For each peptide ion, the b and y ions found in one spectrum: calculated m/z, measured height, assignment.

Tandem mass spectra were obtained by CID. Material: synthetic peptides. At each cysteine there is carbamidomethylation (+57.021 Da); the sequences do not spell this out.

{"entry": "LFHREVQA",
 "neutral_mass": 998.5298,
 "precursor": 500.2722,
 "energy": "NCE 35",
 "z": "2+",
 "x": [218.114,261.160,317.182,342.185,370.196,391.719,398.219,443.730,446.225,455.748,554.320,602.326,683.362,739.385,782.431],
 "abundance": [4,4,1,1,58,6,7,13,2,100,2,8,3,18,21],
 "annotation": ["y2","b2","y3","b5++","y6++","b6++","b3","y7++","y4","b7++","b4","y5","b5","y6","b6"]}

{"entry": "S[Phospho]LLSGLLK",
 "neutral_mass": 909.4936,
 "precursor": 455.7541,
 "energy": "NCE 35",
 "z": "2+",
 "x": [147.113,260.197,281.090,315.713,372.255,373.281,394.174,430.302,481.206,517.334,630.419,651.311,743.503,764.395],
 "abundance": [7,22,15,6,3,6,61,24,11,100,94,6,3,6],
 "annotation": ["y1","y2","b2","y6++","y7++","y3","b3","y4","b4","y5","y6","b6","y7","b7"]}

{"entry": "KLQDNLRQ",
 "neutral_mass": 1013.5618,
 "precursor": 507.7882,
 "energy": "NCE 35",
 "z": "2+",
 "x": [242.186,243.140,303.178,370.245,387.199,416.262,434.754,443.741,485.272,530.305,599.315,645.331,712.399,773.390,868.500,886.474],
 "abundance": [12,3,9,8,3,11,53,47,95,100,2,41,5,94,6,78],
 "annotation": ["b2","b4++","y2","b3","y6++","y3","b7++","y7++","b4","y4","b5","y5","b6","y6","b7","y7"]}

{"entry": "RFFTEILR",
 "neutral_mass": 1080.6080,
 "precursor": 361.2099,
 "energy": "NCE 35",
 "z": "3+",
 "x": [152.592,175.119,201.147,226.126,265.668,276.650,288.203,304.177,316.192,341.171,389.727,397.713,401.287,451.245,463.261,530.330,552.293,681.336],
 "abundance": [4,100,29,7,6,22,49,19,12,54,15,46,91,24,19,26,13,31],
 "annotation": ["b2++","y1","y3++","b3++","y4++","b4++","y2","b2","y5++","b5++","y6++","b6++","y3","b3","y7++","y4","b4","b5"]}

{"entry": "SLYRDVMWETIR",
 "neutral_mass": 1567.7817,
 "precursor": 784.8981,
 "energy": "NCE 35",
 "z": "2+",
 "x": [288.203,364.187,367.695,389.251,418.210,518.293,520.288,525.258,526.255,590.776,603.308,635.315,641.300,684.840,697.842,704.373,734.383,741.382,835.413,865.424,934.482,1049.508,1051.503,1180.546,1205.609,1281.593,1394.677],
 "abundance": [10,7,7,52,10,24,21,17,7,10,10,79,21,31,17,66,34,79,76,55,97,86,38,100,7,34,38],
 "annotation": ["y2","b3","b6++","y3","y6++","y4","b4","y8++","b8++","b9++","y9++","b5","b10++","y10++","b11++","y5","b6","y11++","y6","b7","y7","y8","b8","b9","y9","b10","b11"]}

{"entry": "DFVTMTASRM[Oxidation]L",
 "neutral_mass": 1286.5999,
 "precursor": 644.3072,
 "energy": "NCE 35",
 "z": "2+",
 "x": [263.103,435.238,505.242,513.260,522.270,578.760,586.794,593.308,594.259,694.355,695.307,825.396,926.443,1009.477],
 "abundance": [1,1,2,100,4,7,2,2,2,3,2,2,3,3],
 "annotation": ["b2","y3","b9++","y9++","y4","b10++","y10++","y5","b5","y6","b6","y7","y8","b9"]}

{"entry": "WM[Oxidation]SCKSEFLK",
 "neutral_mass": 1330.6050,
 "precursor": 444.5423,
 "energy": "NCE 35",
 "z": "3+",
 "x": [130.602,147.113,260.197,312.174,334.122,355.143,376.221,407.265,421.154,456.236,463.181,499.752,536.308,573.270,581.185,593.257,623.340,709.280],
 "abundance": [3,7,3,7,9,3,5,17,2,5,2,50,14,100,3,9,19,2],
 "annotation": ["y2++","y1","y2","y5++","b2","b5++","y6++","y3","b3","y7++","b7++","y8++","y4","y9++","b4","b9++","y5","b5"]}

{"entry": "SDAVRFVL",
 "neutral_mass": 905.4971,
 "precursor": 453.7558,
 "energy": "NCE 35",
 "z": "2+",
 "x": [132.102,203.066,231.170,274.103,338.674,352.726,373.172,378.239,388.208,410.240,529.273,534.340,633.408,676.341,704.445,775.410],
 "abundance": [8,20,5,16,5,9,14,5,100,2,13,38,22,18,45,81],
 "annotation": ["y1","b2","y2","b3","b6++","y6++","b4","y3","b7++","y7++","b5","y4","y5","b6","y6","b7"]}

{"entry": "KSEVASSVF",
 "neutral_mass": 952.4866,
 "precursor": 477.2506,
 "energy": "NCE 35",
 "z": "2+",
 "x": [166.086,265.155,345.177,352.187,394.711,439.219,444.245,510.256,515.282,602.314,609.324,689.346,788.415],
 "abundance": [38,3,3,4,14,10,7,6,11,9,1,7,100],
 "annotation": ["y1","y2","b3","y3","b8++","y4","b4","y5","b5","b6","y6","b7","b8"]}

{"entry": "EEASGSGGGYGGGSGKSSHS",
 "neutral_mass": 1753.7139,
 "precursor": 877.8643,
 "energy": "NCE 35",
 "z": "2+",
 "x": [330.130,417.162,545.268,597.760,602.289,641.276,669.787,675.258,689.321,713.297,746.343,748.822,803.364,813.343,825.343,860.386,952.364,1009.386,1023.449,1066.407,1080.470,1137.492,1194.513,1210.461,1281.545,1338.556,1425.588,1496.636,1512.620],
 "abundance": [6,12,3,6,10,4,12,3,3,22,12,59,19,14,59,100,4,1,9,1,15,14,22,1,9,12,12,1,7],
 "annotation": ["b3","b4","y5","y14++","y6","y15++","y16++","b8","y7","b17++","y8","y18++","y9","y19++","b19++","y10","b11","b12","y11","b13","y12","y13","y14","b15","y15","b16","b17","y18","b18"]}